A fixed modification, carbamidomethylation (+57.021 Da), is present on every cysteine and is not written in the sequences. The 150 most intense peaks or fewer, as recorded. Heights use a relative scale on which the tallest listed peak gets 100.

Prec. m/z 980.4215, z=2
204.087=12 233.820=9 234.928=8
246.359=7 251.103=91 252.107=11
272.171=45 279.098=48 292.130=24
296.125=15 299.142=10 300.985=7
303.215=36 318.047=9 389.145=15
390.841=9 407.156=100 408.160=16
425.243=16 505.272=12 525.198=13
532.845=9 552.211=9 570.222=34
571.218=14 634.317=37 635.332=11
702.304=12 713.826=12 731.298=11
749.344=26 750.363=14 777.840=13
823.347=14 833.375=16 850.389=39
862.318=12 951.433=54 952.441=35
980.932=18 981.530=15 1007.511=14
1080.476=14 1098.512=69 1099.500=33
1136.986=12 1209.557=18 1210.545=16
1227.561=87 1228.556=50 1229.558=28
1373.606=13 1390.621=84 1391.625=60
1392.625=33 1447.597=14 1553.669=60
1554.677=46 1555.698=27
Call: DYQYYEFTTDESDRK
Est. probability: 0.99
PTMs: none
Elemental formula: C86H118N20O33
Theoretical neutral mass: 1958.8170 Da
Intensity explained: 75%
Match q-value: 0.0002
Order not shown by the fragments: D1-Y2, S12-D13, R14-K15
Fragment assignments:
a2	251.10
a2 M+1	252.11
b2	279.10
YQ internal	292.13
y2	303.22
b3-H2O	389.15
b3	407.16
b3 M+1	408.16
y4	505.27
b4-H2O	552.21
b4	570.22
y5	634.32
y6	749.34
y7-NH3	833.38
y7	850.39
b6	862.32
y8	951.43
y8 M+1	952.44
y9-H2O	1080.48
y9	1098.51
y10-H2O	1209.56
y10-NH3	1210.55
y10	1227.56
y10 M+1	1228.56
y10 M+2	1229.56
y11-NH3	1373.61
y11	1390.62
y11 M+1	1391.63
y11 M+2	1392.63
y12	1553.67
y12 M+1	1554.68

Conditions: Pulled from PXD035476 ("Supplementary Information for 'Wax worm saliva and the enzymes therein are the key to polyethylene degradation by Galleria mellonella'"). Organism: Galleria mellonella. Digest: trypsin. Instrument = Q Exactive HF.